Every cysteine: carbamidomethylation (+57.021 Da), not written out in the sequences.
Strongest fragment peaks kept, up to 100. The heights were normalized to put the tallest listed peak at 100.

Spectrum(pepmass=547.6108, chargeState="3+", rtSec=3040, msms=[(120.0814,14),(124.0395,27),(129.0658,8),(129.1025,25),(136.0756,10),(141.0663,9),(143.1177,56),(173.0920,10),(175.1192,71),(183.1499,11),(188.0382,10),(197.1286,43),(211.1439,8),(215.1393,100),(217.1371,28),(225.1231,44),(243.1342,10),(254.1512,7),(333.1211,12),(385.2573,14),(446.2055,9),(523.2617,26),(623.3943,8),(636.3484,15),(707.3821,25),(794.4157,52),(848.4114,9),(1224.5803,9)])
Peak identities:
| m/z | ion |
|---|---|
| 175.1192 | y1+ |
| 523.2617 | y4+ |
| 636.3484 | y5+ |
| 707.3821 | y6+ |
| 794.4157 | y7+ |
| 333.1211 | b3+ |
| 446.2055 | b4+ |
| 141.0663 | b2-CH4SO+ |
| 136.0756 | imm Y |
Peptide matches:
1. GM(ox)QISTNVSALNAYR (90%)
Elemental formula: C68H113N21O24S
Calculated monoisotopic mass: 1639.7988 Da
Mass error: +7.2 ppm
Matched intensity: 34%
Backbone bonds with an ion: 7 of 14
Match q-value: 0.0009
Measured neutral mass: 1639.811 Da
Order taken from the database: G1-Q3, S5-V8, N12-Y14

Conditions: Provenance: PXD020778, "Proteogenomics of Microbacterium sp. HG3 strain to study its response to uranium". The sample was taken from Microbacterium sp. The sample: strain: HG3. The peptides result from digestion with trypsin. Mass spectrometer used: Q Exactive HF.